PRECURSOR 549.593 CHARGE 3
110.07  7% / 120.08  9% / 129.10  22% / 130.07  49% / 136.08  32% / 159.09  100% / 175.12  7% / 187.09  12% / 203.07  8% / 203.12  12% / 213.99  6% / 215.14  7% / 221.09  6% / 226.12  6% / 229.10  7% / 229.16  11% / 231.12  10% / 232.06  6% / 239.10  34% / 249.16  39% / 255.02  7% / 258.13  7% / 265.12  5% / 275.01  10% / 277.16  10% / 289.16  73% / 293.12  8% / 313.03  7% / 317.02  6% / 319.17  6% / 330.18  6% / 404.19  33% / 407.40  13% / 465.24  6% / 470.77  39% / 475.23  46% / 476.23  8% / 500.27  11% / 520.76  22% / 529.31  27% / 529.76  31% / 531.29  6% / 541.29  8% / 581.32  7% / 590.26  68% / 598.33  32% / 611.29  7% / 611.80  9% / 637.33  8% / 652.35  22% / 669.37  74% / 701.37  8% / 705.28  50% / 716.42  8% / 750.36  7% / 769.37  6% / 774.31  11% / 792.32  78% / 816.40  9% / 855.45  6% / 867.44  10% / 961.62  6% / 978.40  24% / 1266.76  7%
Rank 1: KQNGGLAWSDDADGGR
Estimated probability: 0.99
Modified residues: none
Organism: Homo sapiens
Order not fixed by the main ion series: K1-L6
Assignments: 120.08 [b2-H2O++] | 159.09 [immonium W] | 175.12 [y1] | 203.07 [internal SD] | 229.10 [internal NGG] | 258.13 [internal AW] | 289.16 [y3] | 404.19 [y4] | 475.23 [y5] | 590.26 [y6] | 598.33 [b6] | 652.35 [b7-NH3] | 669.37 [b7] | 705.28 [y7] | 774.31 [y8-H2O] | 792.32 [y8] | 855.45 [b8] | 978.40 [y9]

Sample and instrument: The sample was obtained from Homo sapiens. Acquired with HCD fragmentation.